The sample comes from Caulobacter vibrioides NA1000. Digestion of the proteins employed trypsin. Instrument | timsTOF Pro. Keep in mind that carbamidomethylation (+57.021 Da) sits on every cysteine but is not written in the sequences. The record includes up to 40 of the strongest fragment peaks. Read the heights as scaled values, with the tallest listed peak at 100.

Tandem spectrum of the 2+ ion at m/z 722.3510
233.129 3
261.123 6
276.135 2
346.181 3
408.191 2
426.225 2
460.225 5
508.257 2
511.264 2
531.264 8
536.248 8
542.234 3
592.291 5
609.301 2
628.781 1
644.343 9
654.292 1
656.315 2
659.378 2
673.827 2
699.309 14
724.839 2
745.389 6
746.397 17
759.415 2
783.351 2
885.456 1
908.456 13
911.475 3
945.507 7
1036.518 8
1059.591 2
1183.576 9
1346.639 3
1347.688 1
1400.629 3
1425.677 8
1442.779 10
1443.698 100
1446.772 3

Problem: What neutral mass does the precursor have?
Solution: M = (m/z − 1.00728) × 2 = 1442.687 Da.

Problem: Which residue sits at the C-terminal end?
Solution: Arginine (R)

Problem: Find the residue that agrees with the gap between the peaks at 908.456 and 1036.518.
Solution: Peak-to-peak difference 128.062; matches glutamine (Q), residue mass 128.059.

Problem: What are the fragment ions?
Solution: 346.181 -> y(4), 460.225 -> y(5) +N, 531.264 -> y(6) +A, 644.343 -> y(7) +L, 745.389 -> y(8) +T, 908.456 -> y(9) +Y, 1036.518 -> y(10) +Q, 1183.576 -> y(11) +F, 592.291 -> y(11)^2, 1346.639 -> y(12) +Y, 673.827 -> y(12)^2, 261.123 -> b(2) +PY, 408.191 -> b(3) +F, 536.248 -> b(4) +Q, 699.309 -> b(5) +Y, 233.129 -> a(2), 508.257 -> a(4), 1443.698 -> precursor

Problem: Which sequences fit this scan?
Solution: {"PYFQYTLANGGGR": 0.99}